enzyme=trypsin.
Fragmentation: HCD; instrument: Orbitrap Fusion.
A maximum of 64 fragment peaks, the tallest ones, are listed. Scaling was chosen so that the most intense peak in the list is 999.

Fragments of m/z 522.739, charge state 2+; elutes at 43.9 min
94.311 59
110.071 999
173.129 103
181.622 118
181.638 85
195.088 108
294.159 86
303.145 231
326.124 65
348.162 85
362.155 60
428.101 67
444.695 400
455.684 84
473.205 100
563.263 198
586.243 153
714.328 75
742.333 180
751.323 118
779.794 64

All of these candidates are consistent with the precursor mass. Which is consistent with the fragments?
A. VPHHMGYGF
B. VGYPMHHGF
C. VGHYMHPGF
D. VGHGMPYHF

Candidate D. b and y ions with a match: 1 for A, 2 for B, 4 for C and 7 for D.

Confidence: secure
Annotation: {"110.071": "immonium H", "195.088": "int. GH", "294.159": "b3", "303.145": "y2", "444.695": "y7++", "473.205": "y8++", "563.263": "y4", "742.333": "b7", "751.323": "y6"}